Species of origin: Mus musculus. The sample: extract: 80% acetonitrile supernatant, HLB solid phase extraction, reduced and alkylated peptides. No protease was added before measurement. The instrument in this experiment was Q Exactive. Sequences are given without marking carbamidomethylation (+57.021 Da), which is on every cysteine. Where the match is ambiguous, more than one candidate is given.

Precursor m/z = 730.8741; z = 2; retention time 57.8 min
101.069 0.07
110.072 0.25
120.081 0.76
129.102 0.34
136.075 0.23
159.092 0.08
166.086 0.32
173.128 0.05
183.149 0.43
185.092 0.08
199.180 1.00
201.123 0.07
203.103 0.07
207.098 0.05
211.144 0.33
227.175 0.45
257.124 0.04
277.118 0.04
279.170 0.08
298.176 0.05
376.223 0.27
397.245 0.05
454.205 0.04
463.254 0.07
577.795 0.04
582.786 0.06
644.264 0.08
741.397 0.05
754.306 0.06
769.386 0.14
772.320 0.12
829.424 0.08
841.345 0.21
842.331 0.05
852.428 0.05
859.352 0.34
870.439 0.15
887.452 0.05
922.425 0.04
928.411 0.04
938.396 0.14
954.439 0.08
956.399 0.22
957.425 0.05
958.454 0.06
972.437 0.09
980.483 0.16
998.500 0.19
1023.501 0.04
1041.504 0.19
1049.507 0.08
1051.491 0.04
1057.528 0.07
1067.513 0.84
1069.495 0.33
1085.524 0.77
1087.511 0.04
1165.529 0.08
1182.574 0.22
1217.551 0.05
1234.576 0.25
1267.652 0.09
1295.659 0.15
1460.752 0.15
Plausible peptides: {"IIFEEHTQSPIF": "toss-up, 50%", "IIFEEHTQSPLF": "toss-up, 50%"}
These differ only by I and L, which have the same mass.
Neutral mass: 1459.734 Da
Peak annotations for the leading candidate:
* 101.069 = immonium Q
* 110.072 = immonium H
* 120.081 = immonium F
* 166.086 = y1
* 183.149 = int PI-CO
* 185.092 = int SP
* 199.180 = a2
* 211.144 = int PI
* 227.175 = b2
* 277.118 = int FE
* 279.170 = y2
* 298.176 = int SPI
* 376.223 = y3
* 454.205 = int HTQS
* 463.254 = y4
* 582.786 = b10-H2O(2+)
* 741.397 = a6
* 769.386 = b6
* 829.424 = y7
* 852.428 = b7-H2O
* 870.439 = b7
* 958.454 = y8
* 980.483 = b8-H2O
* 998.500 = b8
* 1057.528 = a9
* 1067.513 = b9-H2O
* 1069.495 = y9-H2O
* 1085.524 = b9
* 1087.511 = y9
* 1182.574 = b10
* 1217.551 = y10-NH3
* 1234.576 = y10
* 1295.659 = b11